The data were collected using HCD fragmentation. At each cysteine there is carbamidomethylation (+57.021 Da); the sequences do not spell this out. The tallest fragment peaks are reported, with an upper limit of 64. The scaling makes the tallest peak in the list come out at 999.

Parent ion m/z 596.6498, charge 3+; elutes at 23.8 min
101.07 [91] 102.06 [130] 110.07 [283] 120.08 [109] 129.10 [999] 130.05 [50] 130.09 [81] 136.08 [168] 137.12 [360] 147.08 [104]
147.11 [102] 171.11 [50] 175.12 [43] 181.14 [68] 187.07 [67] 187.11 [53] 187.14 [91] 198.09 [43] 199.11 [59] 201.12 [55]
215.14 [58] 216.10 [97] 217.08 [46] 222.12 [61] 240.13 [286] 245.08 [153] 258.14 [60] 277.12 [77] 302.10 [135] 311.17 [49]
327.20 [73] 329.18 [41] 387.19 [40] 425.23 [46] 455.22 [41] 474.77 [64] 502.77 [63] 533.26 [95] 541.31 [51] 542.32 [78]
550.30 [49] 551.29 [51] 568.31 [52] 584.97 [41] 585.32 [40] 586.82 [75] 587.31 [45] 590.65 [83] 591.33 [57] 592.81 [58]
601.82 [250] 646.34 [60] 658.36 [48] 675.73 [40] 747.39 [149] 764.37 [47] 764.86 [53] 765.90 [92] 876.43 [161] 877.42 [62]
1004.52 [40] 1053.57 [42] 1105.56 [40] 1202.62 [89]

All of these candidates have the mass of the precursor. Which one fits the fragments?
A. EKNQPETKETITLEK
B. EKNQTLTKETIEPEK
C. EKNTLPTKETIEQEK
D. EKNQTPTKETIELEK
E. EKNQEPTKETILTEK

C, i.e. EKNTLPTKETIEQEK. Looking at matched b and y ions, we get 3 for A, 5 for B, 12 for C, 3 for D and 3 for E.

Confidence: 0.99
Fragment annotation: 101.07 = imm Q | 102.06 = a_1 | 129.10 = y_1-H2O | 130.09 = y_1-NH3 | 147.11 = y_1 | 240.13 = b_2-H2O | 258.14 = b_2 | 311.17 = int. NTL-H2O | 327.20 = int. PTK | 329.18 = int. NTL | 387.19 = y_3-NH3 | 455.22 = b_4-H2O | 502.77 = y_8++ | 533.26 = y_4 | 568.31 = b_5-H2O | 590.65 = precursor-H2O+++ | 592.81 = y_10-H2O++ | 601.82 = y_10++ | 646.34 = y_5 | 658.36 = y_11++ | 747.39 = y_6 | 765.90 = y_13++ | 876.43 = y_7 | 1004.52 = y_8 | 1202.62 = y_10